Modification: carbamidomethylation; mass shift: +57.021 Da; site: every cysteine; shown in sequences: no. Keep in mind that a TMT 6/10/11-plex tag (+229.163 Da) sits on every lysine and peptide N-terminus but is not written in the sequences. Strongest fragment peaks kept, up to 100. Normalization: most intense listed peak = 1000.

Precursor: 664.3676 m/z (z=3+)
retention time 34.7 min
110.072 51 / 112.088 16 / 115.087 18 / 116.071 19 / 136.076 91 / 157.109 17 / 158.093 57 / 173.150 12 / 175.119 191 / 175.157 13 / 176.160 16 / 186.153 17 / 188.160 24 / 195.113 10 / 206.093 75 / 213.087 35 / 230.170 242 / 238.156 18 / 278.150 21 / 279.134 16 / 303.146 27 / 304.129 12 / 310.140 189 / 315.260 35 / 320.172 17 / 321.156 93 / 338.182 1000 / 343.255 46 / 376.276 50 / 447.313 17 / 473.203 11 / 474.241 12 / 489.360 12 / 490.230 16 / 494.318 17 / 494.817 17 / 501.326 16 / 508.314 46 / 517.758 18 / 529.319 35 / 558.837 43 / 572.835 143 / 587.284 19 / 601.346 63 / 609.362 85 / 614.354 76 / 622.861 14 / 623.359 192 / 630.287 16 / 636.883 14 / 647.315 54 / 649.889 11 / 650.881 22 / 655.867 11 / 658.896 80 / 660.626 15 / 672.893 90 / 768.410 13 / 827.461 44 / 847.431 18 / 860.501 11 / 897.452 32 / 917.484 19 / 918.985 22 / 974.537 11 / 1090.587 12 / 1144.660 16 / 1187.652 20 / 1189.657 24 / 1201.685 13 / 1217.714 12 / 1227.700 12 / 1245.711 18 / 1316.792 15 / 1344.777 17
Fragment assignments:
mz,ion
175.119,y1
338.182,y2
647.315,y5
847.431,y7
343.255,b1
529.319,b3
508.314,b5++
1144.660,b6
572.835,b6++
1245.711,b7
623.359,b7++
1344.777,b8
672.893,b8++
827.461,b11++
157.109,y1-H2O
158.093,y1-NH3
320.172,y2-H2O
321.156,y2-NH3
630.287,y5-NH3
1227.700,b7-H2O
614.354,b7-H2O++
315.260,a1
501.326,a3
1217.714,a7
1316.792,a8
195.113,int. PP
213.087,int. PD
310.140,int. PPD
473.203,int. PPDY
112.088,R-NH3 immonium
136.076,Y immonium
230.170,cleaved tag
Best match: LGEKEETVPPDYR
Estimated confidence: 99%
Mods: only the fixed ones | Theoretical neutral mass: 1990.0777 Da | Share of listed intensity explained: 73% | Protein: Calpastatin (Cast, P51125) | Residues: 548-560 | Measured neutral mass: 1990.081 Da

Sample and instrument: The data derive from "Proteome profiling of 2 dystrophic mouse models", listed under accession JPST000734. Sample origin: Mus musculus. Conditions of this sample: strain: C57BL/6 background; material: tibialis anterior muscle; health: mixed: healthy and Duchenne muscular dystrophy models; multiplexed genotypes: wild type, mdx, mdx52 (3 mice each); fraction: IEF fraction 41. The sample was digested using trypsin. Acquisition details: instrument Q Exactive, fragmentation HCD.